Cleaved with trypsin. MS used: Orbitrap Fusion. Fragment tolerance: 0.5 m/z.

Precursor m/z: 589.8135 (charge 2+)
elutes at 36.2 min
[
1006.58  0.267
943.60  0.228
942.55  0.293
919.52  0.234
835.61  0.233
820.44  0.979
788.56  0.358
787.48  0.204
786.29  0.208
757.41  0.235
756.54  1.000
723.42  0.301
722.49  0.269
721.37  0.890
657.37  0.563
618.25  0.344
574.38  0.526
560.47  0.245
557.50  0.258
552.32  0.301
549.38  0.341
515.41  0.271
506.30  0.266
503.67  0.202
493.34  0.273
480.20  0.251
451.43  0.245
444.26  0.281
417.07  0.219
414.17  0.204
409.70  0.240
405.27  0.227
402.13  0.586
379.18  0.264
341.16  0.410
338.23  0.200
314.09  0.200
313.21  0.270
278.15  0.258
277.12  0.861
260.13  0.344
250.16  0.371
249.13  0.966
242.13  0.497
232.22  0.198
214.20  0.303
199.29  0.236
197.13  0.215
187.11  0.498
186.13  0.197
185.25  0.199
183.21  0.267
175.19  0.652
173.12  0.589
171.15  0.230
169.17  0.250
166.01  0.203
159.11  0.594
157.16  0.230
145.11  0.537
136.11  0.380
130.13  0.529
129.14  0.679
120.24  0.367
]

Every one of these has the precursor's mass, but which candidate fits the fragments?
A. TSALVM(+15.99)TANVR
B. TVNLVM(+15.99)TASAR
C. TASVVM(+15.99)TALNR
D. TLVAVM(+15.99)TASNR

Answer: C

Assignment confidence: 99%
Explained peaks:
ion	m/z
a2	145.11
y1-H2O	157.16
b2	173.12
y1	175.19
a3	232.22
b3-H2O	242.13
b3	260.13
b4-H2O	341.16
y3	402.13
y5	574.38
y6	721.37
y6 isotope	722.49
y7	820.44
y8	919.52
y9	1006.58